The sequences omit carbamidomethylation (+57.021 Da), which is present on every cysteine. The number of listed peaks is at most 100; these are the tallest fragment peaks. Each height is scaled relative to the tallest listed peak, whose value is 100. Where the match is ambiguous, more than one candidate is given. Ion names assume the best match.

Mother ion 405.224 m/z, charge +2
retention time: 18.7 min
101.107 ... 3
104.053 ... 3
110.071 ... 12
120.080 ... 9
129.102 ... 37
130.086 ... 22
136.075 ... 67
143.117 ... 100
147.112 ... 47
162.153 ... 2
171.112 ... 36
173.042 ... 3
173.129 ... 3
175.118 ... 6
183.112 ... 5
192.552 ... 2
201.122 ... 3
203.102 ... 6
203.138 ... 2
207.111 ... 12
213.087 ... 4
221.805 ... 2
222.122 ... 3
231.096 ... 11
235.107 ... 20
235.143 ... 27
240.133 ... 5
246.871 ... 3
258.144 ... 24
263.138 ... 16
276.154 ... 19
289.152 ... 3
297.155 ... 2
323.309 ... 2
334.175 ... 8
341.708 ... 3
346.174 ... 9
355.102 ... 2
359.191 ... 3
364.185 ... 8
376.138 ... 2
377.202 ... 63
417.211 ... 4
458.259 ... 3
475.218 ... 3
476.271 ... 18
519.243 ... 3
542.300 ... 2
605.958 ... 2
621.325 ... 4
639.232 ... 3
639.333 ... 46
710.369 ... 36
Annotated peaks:
147.112  y1 +K
276.154  y2 +E
377.202  y3 +T
476.271  y4 +V
639.333  y5 +Y
710.369  y6 +A
171.112  b2 +VA
334.175  b3 +Y
129.102  y1-H2O
130.086  y1-NH3
258.144  y2-H2O
359.191  y3-H2O
458.259  y4-H2O
621.325  y5-H2O
143.117  a2
173.129  int(VT-CO)
183.112  int(VT-H2O)
201.122  int(VT)
203.102  int(TE-CO)
207.111  int(AY-CO)
213.087  int(TE-H2O)
231.096  int(TE)
235.107  int(AY)
235.143  int(YV-CO)
263.138  int(YV)
346.174  int(YVT-H2O)
364.185  int(YVT)
101.107  K immonium
136.075  Y immonium
Top hit: VAYVTEK
Confidence: 99%
Monoisotopic mass: 808.4331 Da; Cleavages seen: 6 of 6; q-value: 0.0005; Neutral mass: 808.433 Da; Stretches of unproven order: none

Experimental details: Digestion was done with trypsin. Fragment spectra were generated by HCD and measured on Q Exactive.